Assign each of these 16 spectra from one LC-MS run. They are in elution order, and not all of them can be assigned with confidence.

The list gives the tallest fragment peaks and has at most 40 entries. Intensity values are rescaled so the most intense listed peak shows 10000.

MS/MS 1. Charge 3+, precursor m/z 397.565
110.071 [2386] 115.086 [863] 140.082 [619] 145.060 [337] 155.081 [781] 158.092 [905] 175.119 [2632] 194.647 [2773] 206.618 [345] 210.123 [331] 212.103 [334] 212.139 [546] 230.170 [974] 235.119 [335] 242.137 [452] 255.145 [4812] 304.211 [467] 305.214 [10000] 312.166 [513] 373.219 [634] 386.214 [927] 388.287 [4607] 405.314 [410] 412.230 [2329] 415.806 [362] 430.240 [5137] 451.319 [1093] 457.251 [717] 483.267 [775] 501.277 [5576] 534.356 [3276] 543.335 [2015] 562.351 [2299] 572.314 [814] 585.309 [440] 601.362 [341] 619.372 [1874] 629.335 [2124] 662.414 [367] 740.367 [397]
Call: K[TMTpro]EGAAGTPR
Probability correct: 95%
Also possible: none found
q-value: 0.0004
Observed mass: 1189.673 Da
Marked peaks: {"y1-NH3": 158.092, "y1": 175.119, "y4-H2O²⁺": 206.618, "y5-H2O²⁺": 242.137, "y2-NH3": 255.145, "intact tag": 305.214, "y3": 373.219, "a1": 405.314, "y4-H2O": 412.230, "y4": 430.240, "y5-H2O": 483.267, "y5": 501.277, "a2": 534.356, "b2": 562.351, "y6": 572.314, "b3-H2O": 601.362, "b3": 619.372, "y7": 629.335, "y8-H2O": 740.367}

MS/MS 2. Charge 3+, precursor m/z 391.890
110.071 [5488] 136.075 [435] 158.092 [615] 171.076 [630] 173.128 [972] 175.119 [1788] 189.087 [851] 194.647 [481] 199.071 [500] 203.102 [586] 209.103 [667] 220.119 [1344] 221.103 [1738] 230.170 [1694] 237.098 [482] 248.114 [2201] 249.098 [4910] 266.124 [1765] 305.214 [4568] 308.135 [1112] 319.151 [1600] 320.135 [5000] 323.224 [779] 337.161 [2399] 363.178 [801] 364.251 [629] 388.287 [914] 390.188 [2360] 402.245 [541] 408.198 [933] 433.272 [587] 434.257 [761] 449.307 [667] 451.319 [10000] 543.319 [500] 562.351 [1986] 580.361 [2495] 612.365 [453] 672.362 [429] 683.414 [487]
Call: QHAAVSEK[TMTpro]
Probability correct: 99%
Also possible: none found
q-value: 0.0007
Observed mass: 1172.648 Da
Marked peaks: {"Imm-H": 110.071, "internal HA": 209.103, "b2-H2O": 248.114, "b2-NH3": 249.098, "b2": 266.124, "intact tag": 305.214, "b3-H2O": 319.151, "b3-NH3": 320.135, "b3": 337.161, "b4-H2O": 390.188, "b4": 408.198, "y1": 451.319, "y2-H2O": 562.351, "y2": 580.361}

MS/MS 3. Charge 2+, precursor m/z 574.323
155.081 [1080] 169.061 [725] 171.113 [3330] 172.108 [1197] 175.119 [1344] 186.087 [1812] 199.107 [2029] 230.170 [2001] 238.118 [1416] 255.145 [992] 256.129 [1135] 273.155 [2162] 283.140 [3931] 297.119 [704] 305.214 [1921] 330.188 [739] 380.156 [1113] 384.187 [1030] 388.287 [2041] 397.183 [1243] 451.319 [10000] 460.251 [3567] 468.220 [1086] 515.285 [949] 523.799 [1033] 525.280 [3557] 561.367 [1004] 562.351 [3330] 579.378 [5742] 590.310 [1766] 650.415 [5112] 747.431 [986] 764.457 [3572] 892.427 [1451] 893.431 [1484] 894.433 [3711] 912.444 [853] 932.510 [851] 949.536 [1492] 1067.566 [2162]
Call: TPGQNAQK[TMTpro]
Probability correct: 99%
Also possible: none found
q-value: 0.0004
Observed mass: 1146.631 Da
Marked peaks: {"internal PG": 155.081, "a2": 171.113, "internal GQ": 186.087, "b2": 199.107, "b3-H2O": 238.118, "b3": 256.129, "internal PGQ": 283.140, "intact tag": 305.214, "b4": 384.187, "internal PGQN": 397.183, "y1": 451.319, "internal PGQNA": 468.220, "y7-NH3²⁺": 515.285, "y7²⁺": 523.799, "y2-H2O": 561.367, "y2-NH3": 562.351, "y2": 579.378, "y3": 650.415, "y4-NH3": 747.431, "y4": 764.457, "y6-NH3": 932.510, "y6": 949.536}

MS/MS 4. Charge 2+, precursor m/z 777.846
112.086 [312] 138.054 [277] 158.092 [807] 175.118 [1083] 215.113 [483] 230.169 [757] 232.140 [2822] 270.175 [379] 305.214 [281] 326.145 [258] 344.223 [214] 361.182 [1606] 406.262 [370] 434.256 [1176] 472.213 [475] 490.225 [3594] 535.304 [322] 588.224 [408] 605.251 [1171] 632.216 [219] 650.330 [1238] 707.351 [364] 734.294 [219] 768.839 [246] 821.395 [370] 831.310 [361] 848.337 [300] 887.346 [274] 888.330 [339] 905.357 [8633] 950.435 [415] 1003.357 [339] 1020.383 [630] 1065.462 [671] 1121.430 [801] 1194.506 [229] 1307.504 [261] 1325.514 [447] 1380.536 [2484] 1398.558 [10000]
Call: [TMTpro]-ETN[Deamidated]GNEDEEGR
Probability correct: 99%
Also possible: none found
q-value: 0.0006
Observed mass: 1553.677 Da
Marked peaks: {"Imm-R-NH3": 112.086, "y1-NH3": 158.092, "y1": 175.118, "y2-NH3": 215.113, "y2": 232.140, "intact tag": 305.214, "y3": 361.182, "a1": 406.262, "b1": 434.256, "y4-H2O": 472.213, "y4": 490.225, "b2": 535.304, "y5-NH3": 588.224, "y5": 605.251, "b3": 650.330, "b4": 707.351, "y6": 734.294, "precursor-H2O²⁺": 768.839, "b5": 821.395, "y7-NH3": 831.310, "y7": 848.337, "y8-H2O": 887.346, "y8-NH3": 888.330, "y8": 905.357, "b6": 950.435, "y9-NH3": 1003.357, "y9": 1020.383, "b7": 1065.462, "y10": 1121.430, "b8": 1194.506}

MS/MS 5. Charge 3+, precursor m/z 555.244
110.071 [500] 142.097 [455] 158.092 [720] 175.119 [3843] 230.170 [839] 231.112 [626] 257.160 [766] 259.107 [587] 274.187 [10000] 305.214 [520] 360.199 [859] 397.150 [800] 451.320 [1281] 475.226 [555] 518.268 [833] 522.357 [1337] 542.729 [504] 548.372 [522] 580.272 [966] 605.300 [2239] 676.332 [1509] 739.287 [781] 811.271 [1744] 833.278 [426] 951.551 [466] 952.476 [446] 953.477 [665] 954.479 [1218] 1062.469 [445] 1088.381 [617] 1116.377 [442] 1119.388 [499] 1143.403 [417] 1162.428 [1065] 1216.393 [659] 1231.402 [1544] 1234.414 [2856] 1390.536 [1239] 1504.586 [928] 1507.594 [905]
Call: [TMTpro]-C[Carbamidomethyl]DSSPDSAEDVR plus a sodium ion in place of a proton (+21.982 Da), site not determined
Probability correct: 40%
Also possible: something unlisted (60%)
Observed mass: 1662.710 Da
Marked peaks: {"y1-NH3": 158.092, "y1": 175.119, "y2-NH3": 257.160, "y2": 274.187, "intact tag": 305.214, "y10²⁺": 542.729, "b2": 580.272, "y6": 676.332, "b10": 1390.536}

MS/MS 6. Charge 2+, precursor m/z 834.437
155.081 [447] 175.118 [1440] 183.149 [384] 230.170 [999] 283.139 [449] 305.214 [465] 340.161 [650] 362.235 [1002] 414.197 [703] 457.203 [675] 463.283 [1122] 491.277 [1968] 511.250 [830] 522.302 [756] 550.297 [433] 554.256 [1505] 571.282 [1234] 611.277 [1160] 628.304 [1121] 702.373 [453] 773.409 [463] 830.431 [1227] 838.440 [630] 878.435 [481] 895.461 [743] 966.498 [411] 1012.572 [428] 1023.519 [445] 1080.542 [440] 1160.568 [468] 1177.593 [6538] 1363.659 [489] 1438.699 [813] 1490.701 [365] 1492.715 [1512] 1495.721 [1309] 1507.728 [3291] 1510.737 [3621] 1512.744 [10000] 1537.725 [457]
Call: [TMTpro]-GEPGGAGPIGPP[Oxidation]GER
Probability correct: 70%
Also possible: something unlisted (30%)
Observed mass: 1666.859 Da
Marked peaks: {"internal PG": 155.081, "y1": 175.118, "internal PGGA": 283.139, "intact tag": 305.214, "internal PGGAG": 340.161, "b1": 362.235, "y4-NH3": 457.203, "a2": 463.283, "b2": 491.277, "y5-NH3": 554.256, "y5": 571.282, "y6-NH3": 611.277, "y6": 628.304, "b5": 702.373, "b6": 773.409, "b7": 830.431, "y8": 838.440, "y9-NH3": 878.435, "y9": 895.461, "y10": 966.498, "y11": 1023.519, "y12": 1080.542, "y13-NH3": 1160.568, "y13": 1177.593}

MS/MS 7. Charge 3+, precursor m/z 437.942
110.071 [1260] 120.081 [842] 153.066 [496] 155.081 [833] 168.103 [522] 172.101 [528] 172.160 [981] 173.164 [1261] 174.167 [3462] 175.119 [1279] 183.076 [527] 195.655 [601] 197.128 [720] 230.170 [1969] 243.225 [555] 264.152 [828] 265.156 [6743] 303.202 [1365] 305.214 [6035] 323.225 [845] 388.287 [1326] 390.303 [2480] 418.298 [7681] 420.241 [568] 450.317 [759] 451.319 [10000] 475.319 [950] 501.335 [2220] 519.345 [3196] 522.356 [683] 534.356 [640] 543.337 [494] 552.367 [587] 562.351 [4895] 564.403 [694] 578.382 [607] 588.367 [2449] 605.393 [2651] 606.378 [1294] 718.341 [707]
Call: [TMTpro]-LTSTAT[Dehydrated]K[TMTpro]
Probability correct: 45%
Also possible: [TMTpro]-LTST[Dehydrated]ATK[TMTpro] (35%); something unlisted (20%)
Positional isomers that this scan does not fully resolve.
Observed mass: 1310.804 Da
Marked peaks, assuming the first: {"internal AT[Dehydrated]": 155.081, "y3²⁺": 303.202, "intact tag": 305.214, "a1": 390.303, "b1": 418.298, "y1": 451.319, "b2-H2O": 501.335, "b2": 519.345, "y2": 534.356, "a3": 578.382, "b3-H2O": 588.367, "y3": 605.393, "b3": 606.378}

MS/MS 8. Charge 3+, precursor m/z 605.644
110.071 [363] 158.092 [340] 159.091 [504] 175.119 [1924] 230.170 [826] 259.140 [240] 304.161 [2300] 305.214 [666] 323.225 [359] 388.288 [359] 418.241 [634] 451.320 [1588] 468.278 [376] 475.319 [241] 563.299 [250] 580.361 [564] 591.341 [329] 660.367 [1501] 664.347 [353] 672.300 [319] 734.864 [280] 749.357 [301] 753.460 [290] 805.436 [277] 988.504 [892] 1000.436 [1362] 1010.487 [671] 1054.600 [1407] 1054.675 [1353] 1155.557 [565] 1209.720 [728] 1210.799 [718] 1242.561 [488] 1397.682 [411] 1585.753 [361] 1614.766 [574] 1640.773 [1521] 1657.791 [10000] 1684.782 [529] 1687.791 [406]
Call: [TMTpro]-AGTGVDNVDLEAATR + a sodium ion in place of a proton (+21.982 Da) (site open)
Probability correct: 40%
Also possible: something unlisted (60%)
Observed mass: 1813.910 Da
Marked peaks: {"y1-NH3": 158.092, "y1": 175.119, "y2-NH3": 259.140, "intact tag": 305.214, "y4": 418.241, "b4": 591.341, "y6": 660.367, "y9": 988.504, "b9": 1155.557, "b11": 1397.682}

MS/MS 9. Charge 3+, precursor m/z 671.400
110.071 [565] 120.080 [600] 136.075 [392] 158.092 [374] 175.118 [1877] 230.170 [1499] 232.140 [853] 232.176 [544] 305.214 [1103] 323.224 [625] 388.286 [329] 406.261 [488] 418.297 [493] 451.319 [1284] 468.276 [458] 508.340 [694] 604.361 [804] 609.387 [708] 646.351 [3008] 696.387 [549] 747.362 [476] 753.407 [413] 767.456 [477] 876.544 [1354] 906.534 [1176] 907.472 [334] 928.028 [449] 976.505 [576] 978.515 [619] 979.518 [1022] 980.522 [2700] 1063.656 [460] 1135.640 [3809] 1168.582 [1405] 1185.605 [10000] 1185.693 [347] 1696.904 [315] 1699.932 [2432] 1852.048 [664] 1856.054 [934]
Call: [TMTpro]-TITFRPDPAVTGK[TMTpro] picked at isotope +1
Probability correct: 99%
Also possible: none found
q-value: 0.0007
Observed mass: 2011.178 Da (M+1 peak)
Marked peaks: {"Imm-F": 120.080, "intact tag": 305.214, "b1": 406.261, "y1": 451.319, "y2": 508.340, "y3": 609.387, "b4": 767.456, "y6": 876.544, "b5-NH3": 906.534, "b7": 1135.640}

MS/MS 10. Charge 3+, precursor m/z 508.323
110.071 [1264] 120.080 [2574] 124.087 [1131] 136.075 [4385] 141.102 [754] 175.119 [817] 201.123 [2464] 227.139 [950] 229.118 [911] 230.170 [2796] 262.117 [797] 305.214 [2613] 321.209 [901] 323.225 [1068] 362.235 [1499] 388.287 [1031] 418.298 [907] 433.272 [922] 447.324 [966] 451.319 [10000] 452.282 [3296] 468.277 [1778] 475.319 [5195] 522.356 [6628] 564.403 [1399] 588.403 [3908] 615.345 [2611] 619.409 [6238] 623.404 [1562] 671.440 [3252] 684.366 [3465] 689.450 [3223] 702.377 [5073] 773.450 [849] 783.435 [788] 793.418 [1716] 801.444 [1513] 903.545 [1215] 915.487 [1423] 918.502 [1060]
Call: [TMTpro]-GLLTVDPAK[TMTpro] picked at isotope +1
Probability correct: 99%
Also possible: none found
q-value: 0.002
Observed mass: 1521.947 Da (M+1 peak)
Marked peaks: {"internal TV": 201.123, "intact tag": 305.214, "b1": 362.235, "a2": 447.324, "y1": 451.319, "b2": 475.319, "y2": 522.356, "b3": 588.403, "y3": 619.409, "b4-H2O": 671.440, "b4": 689.450, "b6": 903.545}

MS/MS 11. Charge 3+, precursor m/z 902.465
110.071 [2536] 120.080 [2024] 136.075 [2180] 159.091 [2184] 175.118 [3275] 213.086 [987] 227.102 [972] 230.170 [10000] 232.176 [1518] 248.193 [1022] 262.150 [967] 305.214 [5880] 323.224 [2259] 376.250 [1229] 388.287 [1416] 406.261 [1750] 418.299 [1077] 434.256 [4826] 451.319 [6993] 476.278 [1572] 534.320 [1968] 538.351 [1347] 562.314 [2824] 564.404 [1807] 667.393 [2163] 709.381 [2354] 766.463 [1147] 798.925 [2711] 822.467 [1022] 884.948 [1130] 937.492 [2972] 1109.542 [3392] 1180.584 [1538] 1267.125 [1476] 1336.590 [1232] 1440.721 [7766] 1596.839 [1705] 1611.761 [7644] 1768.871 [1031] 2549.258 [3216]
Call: [TMTpro]-EQFLDGDAW[Oxidation]TNRWVESK[TMTpro]
Probability correct: 35%
Also possible: [TMTpro]-EQFLDGDAWTNRW[Oxidation]VESK[TMTpro] (35%); something unlisted (30%)
Positional isomers that this scan does not fully resolve.
Observed mass: 2704.373 Da
Marked peaks, assuming the first: {"Imm-F": 120.080, "Imm-W": 159.091, "intact tag": 305.214, "a1": 406.261, "b1": 434.256, "y1": 451.319, "a2": 534.320, "y2": 538.351, "b2": 562.314, "y3": 667.393, "b3": 709.381, "y4": 766.463, "y10²⁺": 798.925, "b4": 822.467, "y12²⁺": 884.948, "b5": 937.492, "b7": 1109.542, "b8": 1180.584, "y10": 1596.839}

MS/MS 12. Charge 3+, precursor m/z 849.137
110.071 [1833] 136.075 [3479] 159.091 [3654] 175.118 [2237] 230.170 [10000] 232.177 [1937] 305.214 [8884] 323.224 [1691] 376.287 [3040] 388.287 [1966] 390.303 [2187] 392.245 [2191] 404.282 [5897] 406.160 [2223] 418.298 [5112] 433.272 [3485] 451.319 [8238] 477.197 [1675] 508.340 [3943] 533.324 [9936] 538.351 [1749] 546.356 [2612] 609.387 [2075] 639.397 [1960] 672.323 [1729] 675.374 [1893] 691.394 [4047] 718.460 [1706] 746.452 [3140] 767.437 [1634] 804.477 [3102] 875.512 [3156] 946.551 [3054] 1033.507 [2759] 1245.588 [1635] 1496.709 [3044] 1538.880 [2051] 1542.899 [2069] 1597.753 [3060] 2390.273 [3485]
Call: [TMTpro]-IDLPAENSNSETIIITGK[TMTpro] + a sodium ion in place of a proton (+21.982 Da) (site open)
Probability correct: 40%
Also possible: something unlisted (60%)
Observed mass: 2544.389 Da
Marked peaks: {"intact tag": 305.214, "a1": 390.303, "b1": 418.298, "y1": 451.319, "y2": 508.340, "b2": 533.324, "y3": 609.387, "b11": 1496.709, "b12": 1597.753}

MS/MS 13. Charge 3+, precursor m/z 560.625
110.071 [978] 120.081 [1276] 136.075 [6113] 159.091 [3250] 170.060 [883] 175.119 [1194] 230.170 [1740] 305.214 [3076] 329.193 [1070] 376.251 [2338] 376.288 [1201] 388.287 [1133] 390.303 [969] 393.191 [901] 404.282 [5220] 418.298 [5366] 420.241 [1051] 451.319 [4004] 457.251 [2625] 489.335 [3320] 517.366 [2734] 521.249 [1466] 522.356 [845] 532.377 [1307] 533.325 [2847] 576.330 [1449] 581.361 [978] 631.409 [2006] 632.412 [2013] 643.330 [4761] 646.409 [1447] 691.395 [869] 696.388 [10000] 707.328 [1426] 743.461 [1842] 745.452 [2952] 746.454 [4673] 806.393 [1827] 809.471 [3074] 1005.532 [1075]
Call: [TMTpro]-LYDLYWQAM[Oxidation]R picked at isotope +1
Probability correct: 99%
Also possible: none found
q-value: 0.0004
Observed mass: 1678.853 Da (M+1 peak)
Marked peaks: {"Imm-Y": 136.075, "Imm-W": 159.091, "y1": 175.119, "intact tag": 305.214, "y3-CH4SO": 329.193, "a1": 390.303, "y3": 393.191, "b1": 418.298, "y4-CH4SO": 457.251, "y4": 521.249, "b2": 581.361, "y5-CH4SO": 643.330, "b3": 696.388, "y5": 707.328, "y6-CH4SO": 806.393, "b4": 809.471}

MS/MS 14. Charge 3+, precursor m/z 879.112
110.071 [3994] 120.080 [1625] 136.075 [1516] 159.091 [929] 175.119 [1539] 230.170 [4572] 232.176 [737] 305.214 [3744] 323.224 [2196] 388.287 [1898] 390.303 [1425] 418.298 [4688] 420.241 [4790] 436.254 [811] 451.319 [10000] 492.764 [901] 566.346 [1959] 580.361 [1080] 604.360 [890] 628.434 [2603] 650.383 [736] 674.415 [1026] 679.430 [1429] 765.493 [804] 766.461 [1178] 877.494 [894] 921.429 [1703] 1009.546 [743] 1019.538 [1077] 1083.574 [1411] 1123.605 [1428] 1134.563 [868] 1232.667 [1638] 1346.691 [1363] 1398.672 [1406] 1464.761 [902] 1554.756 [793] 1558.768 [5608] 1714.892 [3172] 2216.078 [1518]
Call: none found
Observed mass: 2634.314 Da

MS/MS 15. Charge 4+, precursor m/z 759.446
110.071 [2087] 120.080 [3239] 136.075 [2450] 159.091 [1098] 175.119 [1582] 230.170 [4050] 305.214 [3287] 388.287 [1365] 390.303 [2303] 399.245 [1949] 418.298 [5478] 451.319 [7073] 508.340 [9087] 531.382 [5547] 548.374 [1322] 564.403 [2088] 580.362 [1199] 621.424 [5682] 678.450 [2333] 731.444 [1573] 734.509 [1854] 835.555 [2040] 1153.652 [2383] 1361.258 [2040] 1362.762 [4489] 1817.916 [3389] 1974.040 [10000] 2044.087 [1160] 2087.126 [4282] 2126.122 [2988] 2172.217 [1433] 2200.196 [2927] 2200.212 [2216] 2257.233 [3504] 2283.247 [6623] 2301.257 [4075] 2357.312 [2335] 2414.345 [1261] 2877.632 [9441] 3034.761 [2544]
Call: [TMTpro]-IIFPAAEDK[TMTpro]DQDLITIIGK[TMTpro] and a sodium ion in place of a proton (+21.982 Da), position not fixed by the fragments
Probability correct: 90%
Also possible: none found
Observed mass: 3033.755 Da
Marked peaks: {"Imm-F": 120.080, "intact tag": 305.214, "a1": 390.303, "b1": 418.298, "y1": 451.319, "y2": 508.340, "b2": 531.382, "y8-NH3²⁺": 580.362, "y3": 621.424, "b3": 678.450, "y4": 734.509, "y5": 835.555, "b12": 1974.040, "b13": 2087.126, "y14-NH3": 2172.217, "b14": 2200.212, "b15-H2O": 2283.247, "b15": 2301.257, "y16": 2357.312, "b16": 2414.345, "precursor": 3034.761}

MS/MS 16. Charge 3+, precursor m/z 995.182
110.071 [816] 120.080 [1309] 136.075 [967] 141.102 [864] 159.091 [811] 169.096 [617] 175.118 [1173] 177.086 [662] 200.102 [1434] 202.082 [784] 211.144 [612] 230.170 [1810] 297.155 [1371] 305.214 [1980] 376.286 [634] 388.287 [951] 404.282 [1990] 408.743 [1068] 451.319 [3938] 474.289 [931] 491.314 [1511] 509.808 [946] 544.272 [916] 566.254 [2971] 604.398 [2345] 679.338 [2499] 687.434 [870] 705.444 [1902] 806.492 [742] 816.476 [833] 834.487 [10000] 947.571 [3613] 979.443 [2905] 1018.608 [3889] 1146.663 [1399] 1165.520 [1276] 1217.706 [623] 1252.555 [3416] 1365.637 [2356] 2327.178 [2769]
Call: [TMTpro]-VSITELAQASNSLISWGQDLPAQASA with a sodium ion in place of a proton (+21.982 Da); the site is not settled
Probability correct: 90%
Also possible: none found
Observed mass: 2982.524 Da
Marked peaks: {"internal PA-CO": 141.102, "Imm-W": 159.091, "internal PA": 169.096, "y2": 177.086, "internal AQ": 200.102, "internal SN": 202.082, "internal LP": 211.144, "internal PAQ": 297.155, "intact tag": 305.214, "a1": 376.286, "b1": 404.282, "b2": 491.314, "y6": 544.272, "b3": 604.398, "b4-H2O": 687.434, "b4": 705.444, "a5": 806.492, "b5-H2O": 816.476, "b5": 834.487, "b6": 947.571, "y10": 979.443, "b7": 1018.608, "b8": 1146.663, "y11": 1165.520, "b9": 1217.706, "y12": 1252.555, "y13": 1365.637, "b19": 2327.178}

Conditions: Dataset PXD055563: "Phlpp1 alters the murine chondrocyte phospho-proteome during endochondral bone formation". Sampled organism(s): Mus musculus. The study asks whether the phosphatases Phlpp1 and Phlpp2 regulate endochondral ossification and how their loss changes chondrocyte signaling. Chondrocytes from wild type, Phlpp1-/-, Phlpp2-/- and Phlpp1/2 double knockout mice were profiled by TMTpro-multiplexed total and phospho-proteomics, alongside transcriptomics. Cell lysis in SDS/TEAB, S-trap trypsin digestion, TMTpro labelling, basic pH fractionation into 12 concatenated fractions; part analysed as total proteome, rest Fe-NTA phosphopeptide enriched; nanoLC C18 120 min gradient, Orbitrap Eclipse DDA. Sample conditions: material: chondrocytes; extract: total protein (unenriched); fraction: 02. Protein digestion was performed with trypsin.